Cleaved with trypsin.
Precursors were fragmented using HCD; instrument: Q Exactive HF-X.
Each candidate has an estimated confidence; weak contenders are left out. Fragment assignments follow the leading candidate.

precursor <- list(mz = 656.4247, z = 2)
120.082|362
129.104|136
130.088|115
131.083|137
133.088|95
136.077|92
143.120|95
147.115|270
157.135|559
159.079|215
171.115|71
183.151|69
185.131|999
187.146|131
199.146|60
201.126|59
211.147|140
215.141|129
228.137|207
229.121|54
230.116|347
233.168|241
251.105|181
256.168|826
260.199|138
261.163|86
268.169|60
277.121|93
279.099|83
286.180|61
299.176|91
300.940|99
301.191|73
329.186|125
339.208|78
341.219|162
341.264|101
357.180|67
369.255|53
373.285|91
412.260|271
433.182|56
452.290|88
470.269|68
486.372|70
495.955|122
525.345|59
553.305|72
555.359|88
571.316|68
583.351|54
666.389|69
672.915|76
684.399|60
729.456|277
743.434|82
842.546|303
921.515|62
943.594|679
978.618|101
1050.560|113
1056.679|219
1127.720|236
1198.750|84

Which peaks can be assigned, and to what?
y_1 +K: 147.115
y_2 +I: 260.199
y_3 +L: 373.285
y_4 +L: 486.372
y_6 +NE: 729.456
y_7 +I: 842.546
y_8 +T: 943.594
y_9 +L: 1056.679
y_10 +A: 1127.720
y_11 +A: 1198.750
b_2 +LA: 185.131
b_3 +A: 256.168
b_4 +L: 369.255
y_1-H2O: 129.104
y_1-NH3: 130.088
y_10-H2O^2+: 555.359
b_5-H2O: 452.290
a_2: 157.135
int LT-CO: 187.146
int LT: 215.141
int IN: 228.137
int ALT-H2O: 268.169
int ALT: 286.180
int TIN: 329.186
int INE: 357.180
int INEL: 470.269

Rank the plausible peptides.
LAALTINELLIK
Estimated probability: 0.99